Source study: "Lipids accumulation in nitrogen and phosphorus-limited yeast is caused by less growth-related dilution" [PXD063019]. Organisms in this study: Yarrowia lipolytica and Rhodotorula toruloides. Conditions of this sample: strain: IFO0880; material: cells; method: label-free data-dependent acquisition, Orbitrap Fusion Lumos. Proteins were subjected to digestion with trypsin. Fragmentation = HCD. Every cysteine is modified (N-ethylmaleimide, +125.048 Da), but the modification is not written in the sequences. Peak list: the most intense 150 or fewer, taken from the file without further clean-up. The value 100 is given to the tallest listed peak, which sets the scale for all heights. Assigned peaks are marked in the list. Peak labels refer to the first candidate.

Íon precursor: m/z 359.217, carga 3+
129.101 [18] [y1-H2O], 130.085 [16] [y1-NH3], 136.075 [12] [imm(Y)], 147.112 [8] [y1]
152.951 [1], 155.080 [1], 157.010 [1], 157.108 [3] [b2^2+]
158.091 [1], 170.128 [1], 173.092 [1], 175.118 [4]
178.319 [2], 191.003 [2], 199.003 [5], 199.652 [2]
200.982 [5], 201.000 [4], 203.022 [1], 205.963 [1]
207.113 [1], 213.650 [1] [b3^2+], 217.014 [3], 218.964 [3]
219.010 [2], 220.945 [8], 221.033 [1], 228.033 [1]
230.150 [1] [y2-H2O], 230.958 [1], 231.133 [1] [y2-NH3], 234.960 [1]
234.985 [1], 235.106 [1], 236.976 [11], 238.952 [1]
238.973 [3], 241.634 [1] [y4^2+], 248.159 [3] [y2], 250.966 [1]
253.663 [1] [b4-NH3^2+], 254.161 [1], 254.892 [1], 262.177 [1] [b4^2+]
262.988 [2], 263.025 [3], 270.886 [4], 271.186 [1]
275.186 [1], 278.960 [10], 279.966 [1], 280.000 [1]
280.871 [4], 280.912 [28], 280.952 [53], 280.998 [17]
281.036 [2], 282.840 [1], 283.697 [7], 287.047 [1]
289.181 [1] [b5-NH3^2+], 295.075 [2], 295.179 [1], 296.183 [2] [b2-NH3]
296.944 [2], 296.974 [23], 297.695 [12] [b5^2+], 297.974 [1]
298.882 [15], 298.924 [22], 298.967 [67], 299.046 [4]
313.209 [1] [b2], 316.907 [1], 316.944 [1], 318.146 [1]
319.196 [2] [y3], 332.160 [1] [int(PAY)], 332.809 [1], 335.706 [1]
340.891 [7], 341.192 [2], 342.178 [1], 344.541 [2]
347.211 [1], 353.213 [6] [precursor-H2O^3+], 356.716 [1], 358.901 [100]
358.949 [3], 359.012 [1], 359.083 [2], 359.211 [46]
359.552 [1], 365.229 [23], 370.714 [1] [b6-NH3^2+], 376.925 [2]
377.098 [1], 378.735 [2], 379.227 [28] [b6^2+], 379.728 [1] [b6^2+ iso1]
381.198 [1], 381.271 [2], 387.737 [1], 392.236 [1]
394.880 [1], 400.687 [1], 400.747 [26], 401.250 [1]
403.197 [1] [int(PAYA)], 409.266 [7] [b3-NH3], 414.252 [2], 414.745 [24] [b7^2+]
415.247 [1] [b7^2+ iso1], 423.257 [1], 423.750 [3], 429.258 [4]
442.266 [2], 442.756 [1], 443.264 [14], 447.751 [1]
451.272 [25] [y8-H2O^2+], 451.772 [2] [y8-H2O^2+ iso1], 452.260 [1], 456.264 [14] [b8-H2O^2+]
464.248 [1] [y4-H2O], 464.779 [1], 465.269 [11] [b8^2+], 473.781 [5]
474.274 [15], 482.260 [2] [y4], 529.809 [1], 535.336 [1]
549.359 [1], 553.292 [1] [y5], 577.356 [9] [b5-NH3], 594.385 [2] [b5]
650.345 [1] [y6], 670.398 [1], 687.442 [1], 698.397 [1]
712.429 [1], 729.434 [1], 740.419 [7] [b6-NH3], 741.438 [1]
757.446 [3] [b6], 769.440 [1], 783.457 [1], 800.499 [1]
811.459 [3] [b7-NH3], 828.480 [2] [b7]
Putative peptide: RRLPAYATK
Probability correct: 99%
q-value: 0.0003
Observed mass: 1074.629 Da